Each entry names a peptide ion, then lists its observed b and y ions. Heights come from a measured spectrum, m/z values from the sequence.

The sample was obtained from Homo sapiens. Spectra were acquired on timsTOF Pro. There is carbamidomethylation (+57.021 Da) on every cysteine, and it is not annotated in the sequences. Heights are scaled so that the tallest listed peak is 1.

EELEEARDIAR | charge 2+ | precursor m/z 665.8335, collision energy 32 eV
* 359.240 / 0.48 <y3>
* 372.177 / 0.43 <b3>
* 701.405 / 0.34 <y6>
* 972.427 / 0.38 <b8>
* 1085.511 / 1.00 <b9>

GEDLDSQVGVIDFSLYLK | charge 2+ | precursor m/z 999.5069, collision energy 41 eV
* 423.260 / 0.20 <y3>
* 536.344 / 0.85 <y4>
* 623.376 / 1.00 <y5>
* 745.300 / 0.65 <b7>
* 844.368 / 0.69 <b8>
* 885.472 / 0.73 <y7>
* 998.556 / 0.50 <y8>
* 1000.458 / 0.47 <b10>
* 1154.646 / 0.08 <y10>

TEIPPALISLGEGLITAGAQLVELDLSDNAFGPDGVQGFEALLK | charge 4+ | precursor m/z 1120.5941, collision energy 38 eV
* 231.098 / 0.57 <b2>
* 344.182 / 0.45 <b3>
* 441.234 / 0.20 <b4>
* 444.318 / 0.70 <y4>
* 453.258 / 0.56 <y8^2>
* 573.361 / 0.33 <y5>
* 609.324 / 0.13 <b6>
* 637.343 / 0.29 <y12^2>
* 665.854 / 1.00 <y13^2>
* 722.408 / 0.26 <b7>
* 739.388 / 0.72 <y14^2>
* 774.906 / 0.53 <y15^2>
* 777.451 / 0.44 <y7>
* 835.492 / 0.21 <b8>
* 889.441 / 0.29 <y17^2>
* 905.509 / 0.56 <y8>
* 1004.578 / 0.22 <y9>
* 1035.609 / 0.27 <b10>
* 1092.630 / 0.23 <b11>
* 1168.076 / 0.27 <y22^2>
* 1217.610 / 0.54 <y23^2>
* 1273.679 / 0.04 <y12>
* 1373.700 / 0.12 <y26^2>
* 1391.778 / 0.10 <b14>
* 1402.211 / 0.17 <y27^2>
* 1437.730 / 0.23 <y28^2>
* 1488.253 / 0.34 <y29^2>
* 1504.862 / 0.04 <b15>
* 1544.796 / 0.22 <y30^2>

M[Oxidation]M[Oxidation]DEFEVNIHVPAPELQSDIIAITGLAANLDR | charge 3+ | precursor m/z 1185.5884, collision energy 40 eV
* 295.078 / 1.00 <b2>
* 410.105 / 0.31 <b3>
* 517.273 / 0.07 <y4>
* 588.310 / 0.23 <y5>
* 829.453 / 0.43 <y8>
* 930.500 / 0.15 <y9>
* 1043.584 / 0.34 <y10>
* 1050.474 / 0.07 <b18^2>
* 1227.706 / 0.52 <y12>
* 1508.809 / 0.25 <y28^2>
* 1670.907 / 0.06 <y16>

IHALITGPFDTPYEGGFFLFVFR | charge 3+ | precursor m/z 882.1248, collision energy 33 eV
* 322.187 / 0.50 <y2>
* 414.742 / 0.84 <y6^2>
* 435.271 / 0.59 <b4>
* 533.290 / 0.64 <b10^2>
* 545.298 / 0.65 <y9^2>
* 548.355 / 0.36 <b5>
* 568.324 / 0.61 <y4>
* 583.814 / 0.47 <b11^2>
* 609.819 / 0.50 <y10^2>
* 649.403 / 0.42 <b6>
* 681.408 / 0.30 <y5>
* 706.425 / 0.61 <b7>
* 713.872 / 0.70 <b13^2>
* 739.877 / 1.00 <y12^2>
* 778.393 / 0.57 <b14^2>
* 790.401 / 0.69 <y13^2>
* 806.904 / 0.45 <b15^2>
* 828.477 / 0.27 <y6>
* 908.949 / 0.36 <b17^2>
* 950.546 / 0.35 <b9>
* 975.545 / 0.06 <y7>
* 982.483 / 0.51 <b18^2>
* 1032.567 / 0.49 <y8>
* 1039.025 / 0.49 <b19^2>
* 1065.573 / 0.22 <b10>
* 1089.588 / 0.30 <y9>
* 1166.620 / 0.45 <b11>
* 1218.631 / 0.52 <y10>

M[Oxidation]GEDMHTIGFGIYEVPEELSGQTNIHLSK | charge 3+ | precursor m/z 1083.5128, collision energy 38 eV
* 484.288 / 1.00 <y4>
* 597.372 / 0.34 <y5>
* 653.284 / 0.47 <b12^2>
* 799.337 / 0.41 <b14^2>
* 812.462 / 0.28 <y7>
* 931.365 / 0.05 <b8>
* 997.543 / 0.30 <y9>
* 1084.575 / 0.05 <y10>
* 1216.129 / 0.28 <y22^2>

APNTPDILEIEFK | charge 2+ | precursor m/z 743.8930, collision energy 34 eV
* 283.140 / 0.59 <b3>
* 294.181 / 0.60 <y2>
* 384.188 / 1.00 <b4>
* 423.224 / 0.46 <y3>
* 536.308 / 0.46 <y4>
* 596.267 / 0.17 <b6>
* 665.350 / 0.95 <y5>
* 709.352 / 0.28 <b7>
* 778.435 / 0.37 <y6>
* 822.436 / 0.09 <b8>
* 891.519 / 0.18 <y7>
* 951.478 / 0.28 <b9>
* 1006.546 / 0.34 <y8>
* 1064.562 / 0.04 <b10>
* 1103.598 / 0.54 <y9>
* 1193.605 / 0.35 <b11>
* 1204.646 / 0.18 <y10>
* 1318.689 / 0.13 <y11>
* 1340.673 / 0.30 <b12>
* 1415.742 / 0.19 <y12>

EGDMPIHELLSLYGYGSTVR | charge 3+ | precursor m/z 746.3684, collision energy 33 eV
* 302.098 / 0.34 <b3>
* 375.235 / 0.35 <y3>
* 451.722 / 0.18 <y8^2>
* 508.264 / 0.72 <y9^2>
* 511.734 / 0.28 <b9^2>
* 519.289 / 0.89 <y5>
* 551.780 / 0.47 <y10^2>
* 611.792 / 0.74 <b11^2>
* 668.334 / 0.63 <b12^2>
* 682.352 / 0.31 <y6>
* 739.373 / 1.00 <y7>
* 778.377 / 0.33 <b14^2>
* 902.437 / 0.80 <y8>
* 909.377 / 0.35 <b8>
* 1015.521 / 0.31 <y9>
* 1022.461 / 0.10 <b9>
* 1102.553 / 0.53 <y10>
* 1135.545 / 0.26 <b10>
* 1215.637 / 0.64 <y11>
* 1335.661 / 0.24 <b12>